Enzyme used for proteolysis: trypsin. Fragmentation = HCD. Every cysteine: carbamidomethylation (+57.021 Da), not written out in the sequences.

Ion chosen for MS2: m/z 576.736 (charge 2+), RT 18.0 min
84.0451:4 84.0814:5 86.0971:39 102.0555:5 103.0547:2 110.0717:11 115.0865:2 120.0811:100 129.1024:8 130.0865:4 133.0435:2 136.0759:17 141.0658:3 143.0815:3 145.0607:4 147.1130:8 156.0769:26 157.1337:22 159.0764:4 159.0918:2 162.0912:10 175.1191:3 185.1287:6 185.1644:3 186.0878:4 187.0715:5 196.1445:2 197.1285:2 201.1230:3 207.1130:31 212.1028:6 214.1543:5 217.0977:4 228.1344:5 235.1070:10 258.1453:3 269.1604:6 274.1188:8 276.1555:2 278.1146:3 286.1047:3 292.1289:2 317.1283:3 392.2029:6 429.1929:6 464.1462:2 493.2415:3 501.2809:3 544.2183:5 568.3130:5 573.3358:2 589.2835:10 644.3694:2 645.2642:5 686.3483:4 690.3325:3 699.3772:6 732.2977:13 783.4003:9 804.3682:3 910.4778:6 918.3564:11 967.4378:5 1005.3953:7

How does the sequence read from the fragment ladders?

The precursor appears at m/z 576.736 with charge 2+; its neutral mass is 1151.457 Da.

From a start of water plus a proton (19.018), the y ions read from the C-terminal end:
y1 156.0769: +137.0591 = H
y2 269.1604: +113.0835 = L/I
y3 429.1929: +160.0325 = C(+57.02)
y4 544.2183: +115.0254 = D
y5 645.2642: +101.0459 = T
y6 732.2977: +87.0335 = S
y8 918.3564: +186.0587 = a gap that may be A + D, or E + G (this step gives no order)
y9 1005.3953: +87.0389 = S
Beyond the last y ion, up to the whole peptide (MH+): 147.07 = F

b ions: N-terminus first, starting mass one proton (1.007):
b2 235.1070: +234.0997 = a gap that may be A + Y, or F + S, or H + P (this step gives no order)
b3 292.1289: +57.0219 = G

From b 292.1289, y 732.2977 and the neutral mass: 129.05 = E

The spectrum matches FSGESTDCIH, whose calculated mass is 1151.455 Da. Note that the steps do not separate L from I.

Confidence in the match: confident
Peaks accounted for: immonium E-H2O 84.0451, immonium L/I 86.0971, immonium E 102.0555, immonium H 110.0717, immonium F 120.0811, immonium C(cam) 133.0435, int SG 145.0607, y1 156.0769, int GE-CO 159.0764, int GE 187.0715, a2 207.1130, b2-H2O 217.0977, b2 235.1070, y2 269.1604, b3-H2O 274.1188, b3 292.1289, y3 429.1929, int STDC 464.1462, y4 544.2183, y5 645.2642, y6 732.2977, y8 918.3564, y9 1005.3953
Looks chimeric with: AIYNTPSEEK/2 at m/z 576.28, with y1 147.1130, b2 185.1287, y2 276.1555, y5 589.2835, y6 690.3325, y7 804.3682, y8 967.4378